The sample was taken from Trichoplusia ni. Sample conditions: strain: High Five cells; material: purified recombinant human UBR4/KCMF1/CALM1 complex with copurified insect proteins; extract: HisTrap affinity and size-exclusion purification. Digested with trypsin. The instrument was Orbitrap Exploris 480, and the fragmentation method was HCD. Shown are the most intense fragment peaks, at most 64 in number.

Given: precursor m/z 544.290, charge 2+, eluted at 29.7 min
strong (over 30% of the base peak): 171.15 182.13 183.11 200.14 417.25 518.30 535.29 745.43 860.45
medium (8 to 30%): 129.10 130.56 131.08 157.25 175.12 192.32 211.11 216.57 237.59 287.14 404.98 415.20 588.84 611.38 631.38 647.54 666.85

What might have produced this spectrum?
#1 QVDNITIER (99%)

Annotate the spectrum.
175.12,y_1 +R
417.25,y_3 +IE
518.30,y_4 +T
631.38,y_5 +I
745.43,y_6 +N
860.45,y_7 +D
287.14,y_2-NH3
211.11,b_2-NH3
200.14,a_2
535.29,parent-H2O++

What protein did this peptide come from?
Titin isoform X1 (LOC113495447, A0A7E5VNR1), residues 3302 to 3310.